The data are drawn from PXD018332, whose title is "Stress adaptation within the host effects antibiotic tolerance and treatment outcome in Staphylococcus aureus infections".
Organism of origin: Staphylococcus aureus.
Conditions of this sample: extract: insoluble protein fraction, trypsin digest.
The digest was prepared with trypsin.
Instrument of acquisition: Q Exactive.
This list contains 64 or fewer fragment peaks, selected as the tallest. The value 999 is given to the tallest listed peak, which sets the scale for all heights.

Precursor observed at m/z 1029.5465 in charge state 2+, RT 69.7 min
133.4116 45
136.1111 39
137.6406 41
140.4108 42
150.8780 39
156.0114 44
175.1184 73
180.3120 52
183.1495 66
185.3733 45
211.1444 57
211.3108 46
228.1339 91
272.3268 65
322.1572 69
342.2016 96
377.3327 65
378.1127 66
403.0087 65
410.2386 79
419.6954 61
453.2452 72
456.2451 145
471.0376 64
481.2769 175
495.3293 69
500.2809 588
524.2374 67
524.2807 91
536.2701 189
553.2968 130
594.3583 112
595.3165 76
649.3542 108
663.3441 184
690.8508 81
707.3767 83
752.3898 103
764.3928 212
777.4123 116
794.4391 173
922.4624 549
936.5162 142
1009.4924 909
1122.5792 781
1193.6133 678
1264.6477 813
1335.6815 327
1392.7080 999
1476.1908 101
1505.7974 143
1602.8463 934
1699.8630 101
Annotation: 175.1184 = y1 +R; 500.2809 = y4 +PID; 663.3441 = y5 +Y; 764.3928 = y6 +T; 922.4624 = y8 +GT; 1009.4924 = y9 +S; 1122.5792 = y10 +L; 1193.6133 = y11 +A; 1264.6477 = y12 +A; 1335.6815 = y13 +A; 1392.7080 = y14 +G; 1505.7974 = y15 +L; 1602.8463 = y16 +P; 342.2016 = b3 +IDI; 456.2451 = b4 +N; 553.2968 = b5 +P; 794.4391 = b8 +LGA; 936.5162 = b10 +AA; 1699.8630 = y17-NH3; 536.2701 = b5-NH3; 649.3542 = b6-NH3; 777.4123 = b8-NH3; 183.1495 = int PL-CO; 211.1444 = int PL; 228.1339 = int IN; 410.2386 = int PLGAA; 481.2769 = int PLGAAA
Proposed peptide: IDINPLGAAALSGTTYPIDR (0.99)
Mods: none
Calculated mass: 2057.0793 Da
Precursor mass error: -0.4 ppm
Matched intensity: 84%